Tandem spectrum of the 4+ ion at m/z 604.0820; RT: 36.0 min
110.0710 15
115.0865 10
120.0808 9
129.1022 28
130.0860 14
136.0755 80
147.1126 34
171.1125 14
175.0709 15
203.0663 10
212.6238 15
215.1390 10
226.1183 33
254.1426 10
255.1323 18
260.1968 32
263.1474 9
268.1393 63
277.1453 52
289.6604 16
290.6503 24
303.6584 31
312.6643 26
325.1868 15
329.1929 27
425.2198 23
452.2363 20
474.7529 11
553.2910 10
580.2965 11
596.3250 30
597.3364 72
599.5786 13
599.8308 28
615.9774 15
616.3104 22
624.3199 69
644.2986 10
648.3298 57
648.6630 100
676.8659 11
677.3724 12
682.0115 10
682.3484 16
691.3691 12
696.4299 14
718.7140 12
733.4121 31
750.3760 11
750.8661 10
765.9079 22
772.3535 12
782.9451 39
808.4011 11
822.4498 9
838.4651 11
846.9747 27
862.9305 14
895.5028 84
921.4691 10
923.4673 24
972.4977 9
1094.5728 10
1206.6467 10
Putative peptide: RASHTAPQVLFSHREPPLELK, secure, 99%
Elemental formula: C108H173N33O30; Error: -1.5 ppm; Share of listed intensity explained: 56%; Bonds covered: 10 of 20; Measured neutral mass: 2412.299 Da; Order taken from the database: R1-H4, F11-E15, P16-E19
Matched peaks:
147.11  y1 +K
260.20  y2 +L
696.43  y6
676.87  y11²⁺
733.41  y12²⁺ +L
782.95  y13²⁺ +V
846.97  y14²⁺ +Q
895.50  y15²⁺ +P
597.34  y15³⁺
452.24  b4
277.15  b5²⁺ +T
624.32  b6 +A
312.66  b6²⁺
425.22  b8²⁺ +PQ
474.75  b9²⁺ +V
718.71  b19³⁺
129.10  y1-H2O
130.09  y1-NH3
838.47  y14-NH3²⁺
268.14  b5-H2O²⁺
303.66  b6-H2O²⁺
596.33  a6
599.58  prec-H2O⁴⁺
599.83  prec-NH3⁴⁺
226.12  internal PQ
325.19  internal PQV
110.07  imm(H)
120.08  imm(F)
677.37  y11²⁺+i

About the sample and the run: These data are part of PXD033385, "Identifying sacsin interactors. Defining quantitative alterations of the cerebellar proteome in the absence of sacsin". The study's record names Homo sapiens and Mus musculus. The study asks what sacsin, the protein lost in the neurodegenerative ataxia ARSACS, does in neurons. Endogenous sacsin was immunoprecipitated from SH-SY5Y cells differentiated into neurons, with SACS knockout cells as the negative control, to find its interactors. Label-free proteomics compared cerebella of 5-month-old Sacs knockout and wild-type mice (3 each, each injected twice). Sample conditions: strain: C57BL/6; material: cerebellum; genotype: Sacs knockout; extract: whole tissue lysate (8 M urea); method: Orbitrap Exploris 480. Protein cleavage by trypsin. Peptides were fragmented with HCD.